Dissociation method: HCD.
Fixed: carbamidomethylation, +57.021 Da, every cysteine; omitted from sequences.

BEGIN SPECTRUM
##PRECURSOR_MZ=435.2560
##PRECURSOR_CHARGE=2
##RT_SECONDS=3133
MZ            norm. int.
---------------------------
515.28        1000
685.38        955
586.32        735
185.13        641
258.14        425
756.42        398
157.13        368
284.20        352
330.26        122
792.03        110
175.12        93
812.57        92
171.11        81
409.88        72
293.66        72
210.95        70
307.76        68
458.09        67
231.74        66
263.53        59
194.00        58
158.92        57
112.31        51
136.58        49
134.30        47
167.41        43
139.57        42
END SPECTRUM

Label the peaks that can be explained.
{"y4": 515.28, "y6": 685.38, "y5": 586.32, "b2": 185.13, "y4^2": 258.14, "y7": 756.42, "a2": 157.13, "b3": 284.20, "y1": 175.12, "int. AV": 171.11, "y5^2": 293.66}

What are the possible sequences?
LAVAPWGR - confident

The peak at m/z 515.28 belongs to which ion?
That's y4 at m/z 515.28, in other words the last 4 residues (PWGR), charge 1+.

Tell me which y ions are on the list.
y1, y4, y5, y6 and y7.

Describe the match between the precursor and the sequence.
Calc. m/z 435.2532, error +6.3 ppm.

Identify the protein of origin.
E3 ubiquitin-protein ligase CBL-C (CBLC, Q9ULV8), residues 3 to 10.